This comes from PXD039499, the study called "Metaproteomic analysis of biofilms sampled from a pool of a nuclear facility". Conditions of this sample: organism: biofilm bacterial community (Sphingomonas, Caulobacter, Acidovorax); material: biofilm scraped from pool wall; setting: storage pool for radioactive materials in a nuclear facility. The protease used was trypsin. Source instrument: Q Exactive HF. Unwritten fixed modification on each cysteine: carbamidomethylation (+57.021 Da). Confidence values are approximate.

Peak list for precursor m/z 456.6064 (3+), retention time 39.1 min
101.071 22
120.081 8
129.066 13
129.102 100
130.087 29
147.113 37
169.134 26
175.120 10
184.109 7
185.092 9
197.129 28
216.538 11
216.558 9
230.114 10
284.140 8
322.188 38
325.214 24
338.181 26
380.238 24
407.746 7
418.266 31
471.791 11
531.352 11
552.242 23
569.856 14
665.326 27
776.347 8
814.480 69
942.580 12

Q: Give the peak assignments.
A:
147.113  y1+
418.266  y4+
531.352  y5+
814.480  y7+
407.746  y7++
942.580  y8+
471.791  y8++
569.856  y10++
380.238  y10+++
129.066  b2+
230.114  b3+
129.102  y1-H2O+
130.087  y1-NH3+
101.071  a2+
169.134  internal-PV-CO
197.129  internal-PV
284.140  internal-PW

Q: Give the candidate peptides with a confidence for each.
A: GATPVKPWLSAIK [0.99]